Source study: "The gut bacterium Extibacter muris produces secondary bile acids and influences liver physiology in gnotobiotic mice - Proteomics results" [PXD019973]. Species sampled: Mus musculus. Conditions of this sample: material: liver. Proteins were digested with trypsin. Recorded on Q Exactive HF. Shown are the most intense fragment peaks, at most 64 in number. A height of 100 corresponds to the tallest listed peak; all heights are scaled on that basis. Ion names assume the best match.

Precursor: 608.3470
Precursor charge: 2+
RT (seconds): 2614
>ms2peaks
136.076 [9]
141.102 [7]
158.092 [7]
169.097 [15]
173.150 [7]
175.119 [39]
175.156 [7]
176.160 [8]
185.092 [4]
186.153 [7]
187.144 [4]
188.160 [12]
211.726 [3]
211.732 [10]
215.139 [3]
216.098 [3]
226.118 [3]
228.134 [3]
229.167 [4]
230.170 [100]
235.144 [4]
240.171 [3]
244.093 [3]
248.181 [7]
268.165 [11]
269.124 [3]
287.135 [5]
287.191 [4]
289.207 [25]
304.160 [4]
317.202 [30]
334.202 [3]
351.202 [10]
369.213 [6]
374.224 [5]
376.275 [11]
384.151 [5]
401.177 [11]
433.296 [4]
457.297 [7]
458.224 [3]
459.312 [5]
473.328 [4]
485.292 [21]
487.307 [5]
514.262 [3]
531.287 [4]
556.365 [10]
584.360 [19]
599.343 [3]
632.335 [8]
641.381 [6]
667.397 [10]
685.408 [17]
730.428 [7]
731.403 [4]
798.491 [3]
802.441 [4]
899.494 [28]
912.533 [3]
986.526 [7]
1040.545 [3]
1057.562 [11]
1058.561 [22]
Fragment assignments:
- 141.102: int(PA-CO)
- 158.092: y1-NH3
- 169.097: int(PA)
- 175.119: y1
- 187.144: int(TL-CO)
- 215.139: int(TL)
- 216.098: int(NE-CO)
- 228.134: int(LN)
- 230.170: cleaved tag
- 244.093: int(NE)
- 268.165: int(PAV)
- 287.135: y2-NH3
- 289.207: a1
- 304.160: y2
- 317.202: b1
- 369.213: int(PAVT)
- 401.177: y3-NH3
- 457.297: a3
- 458.224: int(TLNE)
- 485.292: b3
- 514.262: y4-NH3
- 531.287: y4
- 556.365: a4
- 584.360: b4
- 599.343: p-H2O++
- 632.335: y5
- 667.397: b5-H2O
- 685.408: b5
- 731.403: y6
- 798.491: b6
- 802.441: y7
- 899.494: y8
- 912.533: b7
Possible sequences:
#1 [+229.1629]-SPAVTLNER [very high]
Elemental formula: C49[13C]4H91N14[15N]O17 | Theoretical neutral mass: 1214.6822 Da | Mass error: -2.3 ppm | Matched intensity: 68% | Protein: Bcl-2-associated transcription factor 1 (Bclaf1, Q8K019) | Location: 621-629 | Measured neutral mass: 1214.679 Da